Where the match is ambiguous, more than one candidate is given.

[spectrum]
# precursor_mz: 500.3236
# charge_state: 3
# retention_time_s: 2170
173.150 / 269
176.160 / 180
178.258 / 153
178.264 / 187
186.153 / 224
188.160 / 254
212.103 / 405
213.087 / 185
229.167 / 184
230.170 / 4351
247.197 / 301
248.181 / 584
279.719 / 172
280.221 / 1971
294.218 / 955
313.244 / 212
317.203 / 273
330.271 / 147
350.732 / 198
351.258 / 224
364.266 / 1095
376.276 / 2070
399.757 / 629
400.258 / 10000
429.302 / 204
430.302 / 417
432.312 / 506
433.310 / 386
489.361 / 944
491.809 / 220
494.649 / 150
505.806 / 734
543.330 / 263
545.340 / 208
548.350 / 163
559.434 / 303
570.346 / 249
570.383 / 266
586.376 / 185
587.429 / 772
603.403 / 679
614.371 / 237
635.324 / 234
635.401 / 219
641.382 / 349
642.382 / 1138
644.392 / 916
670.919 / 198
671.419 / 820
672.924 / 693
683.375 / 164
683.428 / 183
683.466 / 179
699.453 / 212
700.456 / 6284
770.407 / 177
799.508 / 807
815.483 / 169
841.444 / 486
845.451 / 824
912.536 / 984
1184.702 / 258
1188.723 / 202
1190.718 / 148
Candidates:
1. (tmt)-K(tmt)PDPNIK(tmt) | 65%
2. (tmt)-K(tmt)PDPNLK(tmt) | 30%
These differ only by I and L, which have the same mass.
Measured neutral mass: 1497.949 Da
Fragment annotation (first sequence): 400.258 is b3++ | 700.456 is y4 | 230.170 is intact tag | 376.276 is y1 | 912.536 is y6 | 294.218 is b1++ | 489.361 is y2 | 799.508 is b3 | 587.429 is b1 | 505.806 is b5++ | 603.403 is y3 | 212.103 is int(PN) | 559.434 is a1 | 350.732 is y4++ | 213.087 is int(PD) | 586.376 is y3-NH3 | 683.428 is y4-NH3 | 815.483 is y5 | 494.649 is prec-NH3+++

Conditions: The sample originates from Cricetulus griseus. Conditions of this sample: tmt channels: CHO-K1-IgG cells, CHL-YN-IgG cells, lung tissue (triplicates); fraction: 12. The proteins underwent trypsin digestion. Instrument and fragmentation method: Orbitrap Fusion Lumos, HCD.